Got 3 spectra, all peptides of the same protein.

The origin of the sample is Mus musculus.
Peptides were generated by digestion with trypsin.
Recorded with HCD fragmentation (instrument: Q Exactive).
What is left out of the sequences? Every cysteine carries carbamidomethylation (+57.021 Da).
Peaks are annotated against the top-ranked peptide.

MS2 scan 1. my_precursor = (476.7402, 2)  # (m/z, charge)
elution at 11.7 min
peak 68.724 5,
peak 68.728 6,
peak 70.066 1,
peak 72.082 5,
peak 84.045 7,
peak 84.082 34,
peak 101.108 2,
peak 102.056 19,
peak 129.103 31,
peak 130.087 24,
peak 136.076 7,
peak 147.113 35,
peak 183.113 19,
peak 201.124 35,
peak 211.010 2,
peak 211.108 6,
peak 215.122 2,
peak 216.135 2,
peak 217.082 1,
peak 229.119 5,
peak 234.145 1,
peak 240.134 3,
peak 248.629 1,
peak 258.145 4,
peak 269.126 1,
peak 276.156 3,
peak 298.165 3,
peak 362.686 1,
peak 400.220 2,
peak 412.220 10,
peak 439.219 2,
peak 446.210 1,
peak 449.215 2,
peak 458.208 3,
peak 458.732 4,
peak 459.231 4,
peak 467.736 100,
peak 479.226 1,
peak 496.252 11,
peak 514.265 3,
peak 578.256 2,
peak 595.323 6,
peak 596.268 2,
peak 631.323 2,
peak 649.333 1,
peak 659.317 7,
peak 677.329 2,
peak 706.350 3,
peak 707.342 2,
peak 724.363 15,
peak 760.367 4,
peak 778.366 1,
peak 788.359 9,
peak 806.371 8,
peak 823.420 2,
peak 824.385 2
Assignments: p-H2O²⁺ (467.736), y(1) (147.113), a(2) (201.124), imm. K-NH3 (84.082), y(1)-H2O (129.103), y(1)-NH3 (130.087), a(1) (102.056), y(5) (724.363), b(4)-H2O (496.252), y(6)²⁺ (412.220), b(6)-H2O (788.359), b(6) (806.371), imm. Y (136.076), b(5)-H2O (659.317), imm. E-H2O (84.045), b(2)-H2O (211.108), y(4) (595.323), b(2) (229.119), imm. V (72.082), y(2)-H2O (258.145), y(4)²⁺ (298.165), y(5)-H2O (706.350), y(2) (276.156), b(4) (514.265), y(3) (439.219), imm. K (101.108), b(5) (677.329), internal ERYE (578.256), internal ERY (449.215), y(5)-NH3 (707.342), y(5)²⁺ (362.686), a(5) (649.333), b(4)-H2O²⁺ (248.629)
Putative peptide: EVERYEK [99%]

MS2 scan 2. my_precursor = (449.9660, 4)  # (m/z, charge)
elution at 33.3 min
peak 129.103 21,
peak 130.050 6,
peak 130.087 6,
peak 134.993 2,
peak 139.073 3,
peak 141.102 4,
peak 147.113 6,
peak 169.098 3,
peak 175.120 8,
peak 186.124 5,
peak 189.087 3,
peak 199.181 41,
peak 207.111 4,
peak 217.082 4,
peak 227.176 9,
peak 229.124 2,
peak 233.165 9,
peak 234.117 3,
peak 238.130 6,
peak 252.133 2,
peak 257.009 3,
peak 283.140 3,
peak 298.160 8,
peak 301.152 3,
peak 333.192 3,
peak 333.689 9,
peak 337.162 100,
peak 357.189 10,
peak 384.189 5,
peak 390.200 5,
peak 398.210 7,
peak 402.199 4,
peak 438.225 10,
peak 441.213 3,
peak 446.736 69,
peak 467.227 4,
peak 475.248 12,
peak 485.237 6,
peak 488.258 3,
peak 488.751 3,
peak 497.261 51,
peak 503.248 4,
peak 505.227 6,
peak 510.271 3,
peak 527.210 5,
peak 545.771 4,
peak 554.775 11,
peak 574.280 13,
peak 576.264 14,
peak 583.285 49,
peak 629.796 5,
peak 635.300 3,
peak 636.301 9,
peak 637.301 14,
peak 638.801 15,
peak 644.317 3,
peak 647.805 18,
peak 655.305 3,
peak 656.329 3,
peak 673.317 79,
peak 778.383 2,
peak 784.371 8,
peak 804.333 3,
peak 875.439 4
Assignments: y(7)²⁺ (446.736), y(8)²⁺ (497.261), y(10)²⁺ (583.285), y(11)²⁺ (647.805), y(11)-H2O²⁺ (638.801), y(10)-H2O²⁺ (574.280), y(9)²⁺ (554.775), y(7)-NH3²⁺ (438.225), y(5)²⁺ (333.689), y(1) (175.120), y(7)³⁺ (298.160), y(6)²⁺ (398.210), b(5)-H2O (485.237), b(2) (186.124), b(4)-H2O (384.189), y(7)-NH3 (875.439), b(4) (402.199), y(9)-H2O²⁺ (545.771), internal DT (217.082), b(5) (503.248), internal DT-CO (189.087), b(2)-NH3 (169.098), y(8)-H2O²⁺ (488.258), b(3) (301.152), y(8)-NH3²⁺ (488.751), b(8) (804.333), b(3)-H2O (283.140), y(4) (510.271), y(6)-NH3 (778.383)
Putative peptide: GKDTTEGDTPERTFSR [99%]
Likely interfering peptide: LIPADNEK, 2+, precursor 450.25. Ions: y(1) (147.113), b(2) (227.176), y(3) (390.200), y(4) (505.227), y(5) (576.264), y(6) (673.317)

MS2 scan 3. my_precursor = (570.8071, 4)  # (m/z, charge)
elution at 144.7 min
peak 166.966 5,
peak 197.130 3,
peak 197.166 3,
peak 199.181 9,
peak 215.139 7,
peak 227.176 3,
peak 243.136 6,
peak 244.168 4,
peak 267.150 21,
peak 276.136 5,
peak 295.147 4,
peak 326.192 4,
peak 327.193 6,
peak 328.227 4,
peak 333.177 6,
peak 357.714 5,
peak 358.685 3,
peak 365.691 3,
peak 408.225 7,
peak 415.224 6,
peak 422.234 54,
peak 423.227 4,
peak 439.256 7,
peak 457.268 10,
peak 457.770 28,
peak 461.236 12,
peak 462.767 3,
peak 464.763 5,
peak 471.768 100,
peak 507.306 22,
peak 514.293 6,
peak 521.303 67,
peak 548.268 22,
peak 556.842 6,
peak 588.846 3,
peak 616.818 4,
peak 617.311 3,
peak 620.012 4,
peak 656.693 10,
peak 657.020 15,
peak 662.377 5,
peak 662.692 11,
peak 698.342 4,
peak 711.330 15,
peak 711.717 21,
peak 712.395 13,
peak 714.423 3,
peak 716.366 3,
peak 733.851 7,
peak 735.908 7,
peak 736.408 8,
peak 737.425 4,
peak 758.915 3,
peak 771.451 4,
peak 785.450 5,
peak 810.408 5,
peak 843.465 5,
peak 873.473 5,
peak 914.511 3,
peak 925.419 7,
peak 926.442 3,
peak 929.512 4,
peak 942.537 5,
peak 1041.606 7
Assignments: y(6) (548.268), a(2) (267.150), y(19)³⁺ (711.717), y(7) (711.330), y(5) (461.236), y(18)³⁺ (662.692), b(12)²⁺ iso1 (736.408), b(12)²⁺ (735.908), y(9) (925.419), y(3) (333.177), b(13)²⁺ (785.450), y(8) (810.408), y(12)²⁺ (616.818), y(17)³⁺ (620.012), y(17)²⁺ (929.512), b(2) (295.147), internal PPID (423.227), y(14)²⁺ (758.915)
Putative peptide: FFQLLDRKPPIDVYSGAGEK [99%]

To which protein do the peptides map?
Bile salt export pump (Abcb11, Q9QY30).

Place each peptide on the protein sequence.
EVERYEK (300-306), GKDTTEGDTPERTFSR (671-686), FFQLLDRKPPIDVYSGAGEK (1051-1070).

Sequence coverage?
Residue count: 43 covered of 1321 total (3%).